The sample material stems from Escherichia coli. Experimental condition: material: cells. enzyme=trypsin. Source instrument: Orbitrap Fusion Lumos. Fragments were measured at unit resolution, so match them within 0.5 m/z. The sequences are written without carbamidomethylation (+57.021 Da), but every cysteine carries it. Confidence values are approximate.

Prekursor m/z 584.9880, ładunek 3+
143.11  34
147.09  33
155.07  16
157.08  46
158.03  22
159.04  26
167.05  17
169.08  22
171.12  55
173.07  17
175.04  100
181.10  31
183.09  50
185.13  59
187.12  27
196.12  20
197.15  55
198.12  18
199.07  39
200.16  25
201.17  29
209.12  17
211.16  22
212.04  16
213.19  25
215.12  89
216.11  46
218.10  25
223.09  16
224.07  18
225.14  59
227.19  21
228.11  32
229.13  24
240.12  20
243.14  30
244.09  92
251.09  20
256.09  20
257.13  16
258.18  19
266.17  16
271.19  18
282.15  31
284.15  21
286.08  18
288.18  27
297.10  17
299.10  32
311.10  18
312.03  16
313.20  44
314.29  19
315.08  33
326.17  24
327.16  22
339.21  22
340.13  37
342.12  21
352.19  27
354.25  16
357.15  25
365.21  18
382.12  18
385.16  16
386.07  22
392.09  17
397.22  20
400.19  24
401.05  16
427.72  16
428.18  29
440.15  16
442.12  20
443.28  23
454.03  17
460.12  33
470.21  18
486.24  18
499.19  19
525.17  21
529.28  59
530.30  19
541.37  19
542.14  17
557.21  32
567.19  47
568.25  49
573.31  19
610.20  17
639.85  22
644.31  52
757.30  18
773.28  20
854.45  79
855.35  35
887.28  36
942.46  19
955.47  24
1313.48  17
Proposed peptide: EIGGEPSKTPLDLQLR (0.99)
Elemental formula: C76H129N21O26; Precursor mass error: +0.2 ppm; Intensity explained: 23%; Backbone bonds with an ion: 10 of 15; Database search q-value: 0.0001; Source protein: L-lysine 2,3-aminomutase (epmB, P39280); Location: 325-340; Organism: Escherichia coli; Measured neutral mass: 1751.942 Da; Order taken from the database: E1-I2, P6-K8, L13-Q14
Matched peaks: 175.04 [y1], 288.18 [y2], 529.28 [y4], 644.31 [y5], 757.30 [y6], 854.45 [y7], 427.72 [y7²⁺], 955.47 [y8], 243.14 [b2], 357.15 [b4], 486.24 [b5], 157.08 [y1-H2O], 339.21 [b4-H2O], 215.12 [a2], 530.30 [y4+i], 855.35 [y7+i]